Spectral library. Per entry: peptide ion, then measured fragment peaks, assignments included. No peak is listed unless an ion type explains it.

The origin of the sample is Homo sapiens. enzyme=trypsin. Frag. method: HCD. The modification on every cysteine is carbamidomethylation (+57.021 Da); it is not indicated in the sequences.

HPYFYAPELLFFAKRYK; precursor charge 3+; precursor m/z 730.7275
1. [199.107, 6.8%] <int. PE-CO>
2. [227.102, 19.9%] <int. PE>
3. [233.128, 33.4%] <int. PY-CO>
4. [235.119, 80.3%] <b2>
5. [261.124, 23.7%] <int. PY>
6. [283.145, 6.0%] <int. YF-CO>
7. [311.140, 8.9%] <int. YF>
8. [340.187, 16.8%] <int. PEL>
9. [380.173, 27.0%] <b3-H2O>
10. [406.742, 6.9%] <y6(2+)>
11. [408.194, 9.1%] <int. PYF>
12. [466.278, 7.7%] <y3>
13. [480.276, 7.3%] <y7(2+)>
14. [536.820, 7.0%] <y8(2+)>
15. [594.373, 18.0%] <y4>
16. [665.408, 30.7%] <y5>
17. [685.036, 21.8%] <y16(3+)>
18. [706.404, 33.8%] <y11(2+)>
19. [724.718, 100.0%] <prec-H2O(3+)>
20. [741.932, 20.2%] <y12(2+)>
21. [761.341, 9.4%] <b6-H2O>
22. [779.349, 25.6%] <b6>
23. [812.481, 60.8%] <y6>
24. [823.465, 15.1%] <y13(2+)>
25. [823.964, 16.6%] <y13(2+) M+1>
26. [896.995, 48.1%] <y14(2+)>
27. [959.547, 80.0%] <y7>
28. [978.530, 49.2%] <y15(2+)>
29. [987.431, 32.3%] <b8-H2O>
30. [1005.435, 35.4%] <b8>
31. [1022.542, 7.9%] <b16(2+)>
32. [1027.054, 37.9%] <y16(2+)>
33. [1072.627, 21.8%] <y8>
34. [1100.523, 27.7%] <b9-H2O>
35. [1118.532, 24.6%] <b9>
36. [1213.606, 6.9%] <b10-H2O>
37. [1231.604, 6.9%] <b10>
38. [1411.803, 48.8%] <y11>
39. [1482.853, 6.4%] <y12>
Reliability: 0.99